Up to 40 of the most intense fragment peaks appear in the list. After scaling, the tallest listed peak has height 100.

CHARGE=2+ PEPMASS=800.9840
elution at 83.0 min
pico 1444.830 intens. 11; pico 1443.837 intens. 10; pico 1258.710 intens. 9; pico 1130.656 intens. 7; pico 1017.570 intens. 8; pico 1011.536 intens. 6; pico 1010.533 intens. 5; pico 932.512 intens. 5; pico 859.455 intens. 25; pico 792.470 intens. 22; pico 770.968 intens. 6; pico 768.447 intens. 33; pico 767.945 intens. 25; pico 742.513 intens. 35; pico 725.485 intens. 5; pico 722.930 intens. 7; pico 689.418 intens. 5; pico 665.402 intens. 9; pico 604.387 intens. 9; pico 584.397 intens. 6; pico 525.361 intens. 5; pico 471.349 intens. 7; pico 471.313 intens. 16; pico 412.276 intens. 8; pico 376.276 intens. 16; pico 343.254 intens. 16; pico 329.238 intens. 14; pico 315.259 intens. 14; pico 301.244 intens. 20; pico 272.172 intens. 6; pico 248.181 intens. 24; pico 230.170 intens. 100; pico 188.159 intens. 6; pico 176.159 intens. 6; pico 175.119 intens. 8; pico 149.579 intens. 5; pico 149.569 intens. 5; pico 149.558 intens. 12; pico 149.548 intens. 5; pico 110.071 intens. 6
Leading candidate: (+229.16)-LQIC(+57.02)DIK(+229.16)PR [almost certain]
PTMs: a TMT 6/10/11-plex tag on the N-terminus, carbamidomethylation on C4 and a TMT 6/10/11-plex tag on K7; Chemical formula: C65[13C]8H127N17[15N]2O18S; Theoretical neutral mass: 1599.9536 Da; Matched intensity: 52%; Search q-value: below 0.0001; Precursor neutral mass: 1599.953 Da
What each peak is: y1+ = 175.119, y2+ = 272.172, y4+ = 742.513, y6+ = 1017.570, y7+ = 1130.656, y8+ = 1258.710, b1+ = 343.254, b2+ = 471.313, b3+ = 584.397, b5+ = 859.455, b7++ = 665.402, y4-NH3+ = 725.485, a1+ = 315.259, p-NH3++ = 792.470, tag ion = 230.170

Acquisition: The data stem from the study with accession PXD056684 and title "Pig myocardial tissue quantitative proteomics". The biological material was derived from Sus scrofa domesticus. Conditions of this sample: strain: Large White; material: myocardial tissue. Digestion enzyme: trypsin. The spectra come from Orbitrap Fusion, and fragmentation was by HCD.